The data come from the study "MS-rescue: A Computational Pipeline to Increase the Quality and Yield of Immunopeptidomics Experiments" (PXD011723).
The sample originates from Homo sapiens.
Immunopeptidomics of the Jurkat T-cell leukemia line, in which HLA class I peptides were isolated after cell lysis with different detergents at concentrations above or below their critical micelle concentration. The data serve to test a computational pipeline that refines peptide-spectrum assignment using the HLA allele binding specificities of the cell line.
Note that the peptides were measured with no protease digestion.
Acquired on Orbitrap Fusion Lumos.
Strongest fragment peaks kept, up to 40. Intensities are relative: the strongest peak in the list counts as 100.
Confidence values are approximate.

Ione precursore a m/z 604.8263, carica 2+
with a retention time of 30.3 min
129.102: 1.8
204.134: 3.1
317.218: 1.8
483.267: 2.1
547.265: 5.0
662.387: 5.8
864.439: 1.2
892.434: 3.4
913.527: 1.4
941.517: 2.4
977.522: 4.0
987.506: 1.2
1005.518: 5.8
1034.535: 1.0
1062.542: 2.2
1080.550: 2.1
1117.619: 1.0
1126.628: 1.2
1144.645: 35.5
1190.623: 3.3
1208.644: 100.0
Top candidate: RM[Oxidation]KDPTFLGK (high)
Chemical formula: C53H89N15O15S
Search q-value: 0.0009
Source protein: Protein TASOR 2 (TASOR2, Q5VWN6)
Protein positions: 229-238
Precursor neutral mass: 1207.638 Da
Order taken from the database: R1-D4, P5-F7
Peak assignments: y1-H2O 129.102, y2 204.134, y3 317.218, b4-CH4SO 483.267, b4 547.265, y6 662.387, a7 864.439, b7 892.434, b8-CH4SO 941.517, a8 977.522, b8-H2O 987.506, b8 1005.518, y9-H2O 1034.535, b9 1062.542, precursor 1208.644